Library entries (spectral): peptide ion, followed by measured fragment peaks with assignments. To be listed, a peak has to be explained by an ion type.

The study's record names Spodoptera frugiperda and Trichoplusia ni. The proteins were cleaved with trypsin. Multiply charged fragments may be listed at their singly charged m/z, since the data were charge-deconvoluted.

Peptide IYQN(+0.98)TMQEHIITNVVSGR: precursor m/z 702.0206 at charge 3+
136.076	92	imm(Y)
175.119	10	y1
187.145	9	int(IT-CO)
215.139	16	int(IT)
249.161	71	a2
277.156	37	b2
319.173	10	y3
400.224	17	y4-H2O
418.240	16	y4
567.291	12	y15+++
631.357	12	y6
732.400	53	y7
742.394	20	y13++
792.917	20	y14++
845.484	87	y8
905.935	100	y16-NH3++
914.460	13	y16++
958.575	63	y9
1095.630	55	y10
1224.668	11	y11
1352.729	20	y12
1699.852	71	y15
1990.965	38	y17
Confidence in the match: 95%
Alternative assignments: IYQ(+0.98)NTMQEHIITNVVSGR (prob. 5%)

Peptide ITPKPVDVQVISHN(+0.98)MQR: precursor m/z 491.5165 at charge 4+
175.119	14	y1
185.166	8	int(VI-CO)
187.145	30	a2
197.130	2	b2-H2O
213.161	3	int(VI)
215.104	3	int(VD)
215.140	16	b2
226.155	21	int(PK)
228.136	3	int(VQ)
312.158	9	int(PVD)
327.207	2	int(TPK)
343.659	2	y5++
387.175	9	y6++
411.226	7	int(PVDV)
434.220	18	y3
493.253	7	y8++
537.308	3	int(PKPVD)
539.288	4	int(PVDVQ)
548.767	4	y9-NH3++
549.246	19	y4
606.825	4	y10++
638.359	8	int(PVDVQV)
686.306	5	y5
713.868	3	y12++
751.443	4	b7
753.889	4	y13-NH3++
773.344	27	y6
886.417	22	y7
985.501	12	y8
1113.544	7	y9
1327.664	19	y11
1523.766	100	y13
Confidence in the match: 98%